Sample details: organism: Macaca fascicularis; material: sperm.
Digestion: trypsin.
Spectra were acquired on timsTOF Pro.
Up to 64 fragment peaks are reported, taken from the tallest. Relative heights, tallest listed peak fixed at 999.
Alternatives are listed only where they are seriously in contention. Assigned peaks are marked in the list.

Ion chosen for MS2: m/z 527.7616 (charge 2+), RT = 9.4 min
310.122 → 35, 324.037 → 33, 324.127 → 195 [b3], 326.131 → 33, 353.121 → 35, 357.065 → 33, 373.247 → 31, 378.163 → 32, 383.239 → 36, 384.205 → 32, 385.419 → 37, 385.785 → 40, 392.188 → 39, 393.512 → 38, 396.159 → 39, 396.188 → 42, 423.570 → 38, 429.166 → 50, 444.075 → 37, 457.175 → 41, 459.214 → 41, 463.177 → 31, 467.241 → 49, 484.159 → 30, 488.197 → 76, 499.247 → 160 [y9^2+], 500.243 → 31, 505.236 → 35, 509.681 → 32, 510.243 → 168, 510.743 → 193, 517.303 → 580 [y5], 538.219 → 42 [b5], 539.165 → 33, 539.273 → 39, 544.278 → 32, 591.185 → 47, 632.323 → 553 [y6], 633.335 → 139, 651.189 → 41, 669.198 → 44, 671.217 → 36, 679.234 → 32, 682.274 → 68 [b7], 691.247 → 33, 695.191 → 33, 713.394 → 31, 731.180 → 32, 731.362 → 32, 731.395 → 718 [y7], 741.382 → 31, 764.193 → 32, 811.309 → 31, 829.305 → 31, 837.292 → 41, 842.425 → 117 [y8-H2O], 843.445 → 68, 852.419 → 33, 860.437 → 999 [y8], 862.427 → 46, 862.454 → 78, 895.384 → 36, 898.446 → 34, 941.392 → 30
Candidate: GHEVDGSVVR (confidence 0.99)
Chemical formula: C43H71N15O16
Mass error: -11.1 ppm
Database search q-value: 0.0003
Stretches of unproven order: G6-S7, V8-R10